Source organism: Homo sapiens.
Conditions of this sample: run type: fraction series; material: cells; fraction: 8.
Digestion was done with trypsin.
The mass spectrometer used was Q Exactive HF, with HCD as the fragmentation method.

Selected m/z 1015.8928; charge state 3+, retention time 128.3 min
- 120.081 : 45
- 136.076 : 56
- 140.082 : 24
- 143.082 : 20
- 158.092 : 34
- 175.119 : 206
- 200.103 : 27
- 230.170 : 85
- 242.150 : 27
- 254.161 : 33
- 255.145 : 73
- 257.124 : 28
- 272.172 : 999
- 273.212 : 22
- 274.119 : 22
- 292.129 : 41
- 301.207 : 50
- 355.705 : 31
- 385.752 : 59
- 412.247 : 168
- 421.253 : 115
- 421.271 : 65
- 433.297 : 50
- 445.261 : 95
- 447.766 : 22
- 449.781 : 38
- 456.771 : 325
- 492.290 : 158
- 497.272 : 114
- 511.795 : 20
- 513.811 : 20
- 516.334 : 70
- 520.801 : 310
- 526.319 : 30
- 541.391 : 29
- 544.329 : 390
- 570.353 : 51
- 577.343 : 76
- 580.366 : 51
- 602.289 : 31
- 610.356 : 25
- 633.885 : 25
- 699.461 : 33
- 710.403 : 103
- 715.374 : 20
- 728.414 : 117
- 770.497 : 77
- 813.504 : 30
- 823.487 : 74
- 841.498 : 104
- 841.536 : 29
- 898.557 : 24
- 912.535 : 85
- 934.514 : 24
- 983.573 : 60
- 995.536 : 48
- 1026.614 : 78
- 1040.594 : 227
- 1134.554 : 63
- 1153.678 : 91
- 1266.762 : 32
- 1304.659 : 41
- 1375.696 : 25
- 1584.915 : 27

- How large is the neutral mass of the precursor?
  That works out to 3044.657 Da: (m/z − 1.00728) × 3.

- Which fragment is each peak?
  175.119 y1 +R | 272.172 y2 +P | 602.289 y5 +SQD | 715.374 y6 +L | 1134.554 y10 | 1304.659 y12 +GL | 1375.696 y13 +A | 301.207 b1 +(+229.16)-A | 445.261 b3 +GS | 544.329 b4 +V | 728.414 b6 +PS | 841.498 b7 +L | 912.535 b8 +A | 983.573 b9 +A | 1040.594 b10 +G | 1153.678 b11 +L | 1266.762 b12 +L | 158.092 y1-NH3 | 254.161 y2-H2O | 255.145 y2-NH3 | 526.319 b4-H2O | 710.403 b6-H2O | 823.487 b7-H2O | 273.212 a1 | 516.334 a4 | 813.504 a7 | 143.082 internal AA | 200.103 internal AAG | 242.150 internal QL | 292.129 internal YQ | 497.272 internal PSLAAG | 120.081 imm(F) | 136.076 imm(Y) | 230.170 cleaved tag

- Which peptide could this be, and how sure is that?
  #1 (+229.16)-AGSVPSLAAGLLFGSLAGLGAYQLSQDPR (confident)
Likely interfering peptide: (+229.16)-VLVTGAAGQIAYSLLYSIGNGSVFGK(+229.16) (3+), giving 433.297 y2 | 541.391 b3 | 580.366 y3 | 699.461 b5 | 770.497 b6 | 841.536 b7 | 898.557 b8 | 1026.614 b9